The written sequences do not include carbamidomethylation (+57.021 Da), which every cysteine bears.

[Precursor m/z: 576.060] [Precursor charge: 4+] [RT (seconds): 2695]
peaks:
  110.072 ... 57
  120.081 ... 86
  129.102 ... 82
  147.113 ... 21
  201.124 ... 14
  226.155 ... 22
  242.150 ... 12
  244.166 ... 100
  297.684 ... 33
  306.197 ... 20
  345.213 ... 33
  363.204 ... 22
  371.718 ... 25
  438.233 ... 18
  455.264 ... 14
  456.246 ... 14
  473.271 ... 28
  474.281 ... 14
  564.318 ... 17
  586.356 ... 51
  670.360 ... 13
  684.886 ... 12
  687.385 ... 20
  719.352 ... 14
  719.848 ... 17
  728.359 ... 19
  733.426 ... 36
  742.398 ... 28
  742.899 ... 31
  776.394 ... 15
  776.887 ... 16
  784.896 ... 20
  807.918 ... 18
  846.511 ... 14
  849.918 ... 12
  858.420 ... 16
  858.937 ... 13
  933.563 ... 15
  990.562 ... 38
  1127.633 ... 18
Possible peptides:
1. KLKGEMMDLQHGSLFLQTPK, probability 99%
Molecular formula: C102H169N27O29S2; Matched intensity: 80%; From protein: L-lactate dehydrogenase B chain (LDHB, P07195); Protein positions: 58-77; Species: Homo sapiens; Neutral mass: 2300.211 Da
Annotation: 110.072 imm(H), 120.081 imm(F), 129.102 y1-H2O, 147.113 y1, 201.124 internal-SL, 226.155 y2-H2O, 242.150 internal-LQ, 244.166 y2, 345.213 y3, 455.264 y4-H2O, 456.246 y4-NH3, 473.271 y4, 564.318 y10^2+, 586.356 y5, 670.360 b6-NH3, 684.886 y12^2+, 687.385 b6, 719.352 b13-H2O^2+, 719.848 b13-NH3^2+, 728.359 b13^2+, 733.426 y6, 742.398 y13^2+, 742.899 y13^2+ M+1, 776.394 b14-NH3^2+, 784.896 b14^2+, 807.918 y14^2+, 846.511 y7, 849.918 b15-NH3^2+, 990.562 y9

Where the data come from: Species of origin: Homo sapiens. Peptides were fragmented with HCD.